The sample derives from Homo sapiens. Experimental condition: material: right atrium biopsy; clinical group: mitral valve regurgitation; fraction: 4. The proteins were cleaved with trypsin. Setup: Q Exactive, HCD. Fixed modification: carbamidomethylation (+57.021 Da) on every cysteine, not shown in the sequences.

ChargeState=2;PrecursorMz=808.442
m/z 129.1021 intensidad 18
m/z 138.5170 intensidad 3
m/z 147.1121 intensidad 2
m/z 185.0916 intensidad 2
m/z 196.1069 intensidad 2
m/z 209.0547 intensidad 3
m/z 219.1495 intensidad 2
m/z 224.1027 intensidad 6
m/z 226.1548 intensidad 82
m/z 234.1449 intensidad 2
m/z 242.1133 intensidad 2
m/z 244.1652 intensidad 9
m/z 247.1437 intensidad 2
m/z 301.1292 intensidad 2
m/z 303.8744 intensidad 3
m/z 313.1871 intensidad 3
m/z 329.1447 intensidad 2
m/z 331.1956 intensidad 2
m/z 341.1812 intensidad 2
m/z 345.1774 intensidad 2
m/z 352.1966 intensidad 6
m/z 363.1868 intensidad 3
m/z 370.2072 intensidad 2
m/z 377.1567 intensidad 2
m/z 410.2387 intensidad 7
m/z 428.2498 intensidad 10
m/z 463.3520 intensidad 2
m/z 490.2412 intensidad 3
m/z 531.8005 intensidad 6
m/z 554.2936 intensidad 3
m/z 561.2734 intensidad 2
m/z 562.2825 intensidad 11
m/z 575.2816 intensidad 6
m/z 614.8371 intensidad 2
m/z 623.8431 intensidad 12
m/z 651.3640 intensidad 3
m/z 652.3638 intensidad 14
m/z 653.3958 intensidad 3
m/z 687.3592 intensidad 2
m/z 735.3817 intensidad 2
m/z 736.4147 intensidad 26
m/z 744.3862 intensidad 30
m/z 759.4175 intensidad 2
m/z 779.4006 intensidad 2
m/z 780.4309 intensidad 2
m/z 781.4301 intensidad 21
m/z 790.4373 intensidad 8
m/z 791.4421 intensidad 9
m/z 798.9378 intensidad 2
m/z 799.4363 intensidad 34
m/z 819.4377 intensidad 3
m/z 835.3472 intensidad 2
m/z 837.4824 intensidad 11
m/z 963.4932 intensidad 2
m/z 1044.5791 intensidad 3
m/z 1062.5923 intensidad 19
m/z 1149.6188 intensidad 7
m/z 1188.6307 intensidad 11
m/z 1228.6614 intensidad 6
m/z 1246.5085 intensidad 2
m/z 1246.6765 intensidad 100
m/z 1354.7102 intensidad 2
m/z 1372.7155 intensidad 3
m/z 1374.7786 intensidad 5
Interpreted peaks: y1 +K 147.1121, y2 +P 244.1652, y3 +S 331.1956, y4 +P 428.2498, y6 +PK 653.3958, y8 +PS 837.4824, y10 +PQ 1062.5923, y10++ 531.8005, y11 +S 1149.6188, y12 +P 1246.6765, y12++ 623.8431, y13 +K 1374.7786, y14++ +P 736.4147, b3 +GSP 242.1133, b4 +K 370.2072, b6 +PS 554.2936, b8 +PQ 779.4006, b10 +PS 963.4932, b12 +PK 1188.6307, b14 +PS 1372.7155, b15++ +P 735.3817, y1-H2O 129.1021, y2-H2O 226.1548, y3-H2O 313.1871, y4-H2O 410.2387, y10-H2O 1044.5791, y12-H2O 1228.6614, y12-H2O++ 614.8371, b3-H2O 224.1027, b4-H2O 352.1966, b14-H2O 1354.7102, precursor-H2O++ 799.4363, int. SP 185.0916
Call: GSPKPSPQPSPKPSPK - confident, 99%
Modifications: none | Chemical formula: C72H118N20O22 | Calculated monoisotopic mass: 1614.8730 Da | Explained intensity: 73% | Backbone bonds with an ion: 11 of 15 | Species: Homo sapiens | Observed mass: 1614.869 Da | Residues whose order the peaks leave open: G1-S2, P7-Q8, P9-S10, P11-K12